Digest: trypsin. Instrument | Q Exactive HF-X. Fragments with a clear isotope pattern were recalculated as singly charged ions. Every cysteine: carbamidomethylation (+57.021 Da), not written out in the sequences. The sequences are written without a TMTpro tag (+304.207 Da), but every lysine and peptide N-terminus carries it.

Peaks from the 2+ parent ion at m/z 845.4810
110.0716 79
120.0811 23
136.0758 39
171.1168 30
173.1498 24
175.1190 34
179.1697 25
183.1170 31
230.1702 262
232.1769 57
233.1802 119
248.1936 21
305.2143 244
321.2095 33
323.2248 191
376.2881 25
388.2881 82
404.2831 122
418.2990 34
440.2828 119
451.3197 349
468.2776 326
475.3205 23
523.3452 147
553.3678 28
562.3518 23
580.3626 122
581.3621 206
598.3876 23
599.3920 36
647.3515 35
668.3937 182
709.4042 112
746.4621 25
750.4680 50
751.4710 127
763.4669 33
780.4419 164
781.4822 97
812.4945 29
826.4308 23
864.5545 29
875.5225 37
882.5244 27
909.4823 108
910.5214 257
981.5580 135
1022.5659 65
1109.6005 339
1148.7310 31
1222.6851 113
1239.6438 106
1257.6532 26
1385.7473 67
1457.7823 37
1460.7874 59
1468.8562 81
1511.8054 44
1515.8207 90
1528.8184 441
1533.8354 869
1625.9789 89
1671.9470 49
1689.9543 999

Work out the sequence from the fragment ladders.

The precursor ion at m/z 845.4810 carries charge 2+, so its neutral mass is 1688.947 Da.

Here is the y series, read from the C-terminus and starting from water plus a proton (19.018):
y1 451.3197: +432.3019 = K(+304.21)
y2 580.3626: +129.0429 = E
y3 709.4042: +129.0416 = E
y4 780.4419: +71.0377 = A
y5 909.4823: +129.0404 = E
y6 1022.5659: +113.0836 = L/I
y7 1109.6005: +87.0346 = S
y8 1222.6851: +113.0846 = L/I
From: last y ion; to: whole peptide (MH+); difference: 467.27 = Y with the terminal +304.21

The b-ion series, read from the N-terminus, with a start of 1.007 (one proton):
b1 468.2776: +467.2703 = Y with the terminal +304.21
b2 581.3621: +113.0845 = L/I
b3 668.3937: +87.0316 = S
b4 781.4822: +113.0885 = L/I
b5 910.5214: +129.0392 = E
b6 981.5580: +71.0366 = A
b8 1239.6438: +258.0858 = perhaps E + E
Remainder from the last b ion to MH+ minus water: 432.30 = K(+304.21)

YLSLEAEEK is the matched peptide, and its calculated mass is 1688.948 Da. These steps cannot tell L from I.

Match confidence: very strong, 99%
Interpreted peaks: 136.0758 -> immonium Y, 305.2143 -> intact tag, 440.2828 -> a1, 451.3197 -> y1, 468.2776 -> b1, 553.3678 -> a2, 562.3518 -> y2-H2O, 580.3626 -> y2, 581.3621 -> b2, 668.3937 -> b3, 709.4042 -> y3, 763.4669 -> b4-H2O, 780.4419 -> y4, 781.4822 -> b4, 882.5244 -> a5, 909.4823 -> y5, 910.5214 -> b5, 981.5580 -> b6, 1022.5659 -> y6, 1109.6005 -> y7, 1222.6851 -> y8, 1239.6438 -> b8, 1689.9543 -> precursor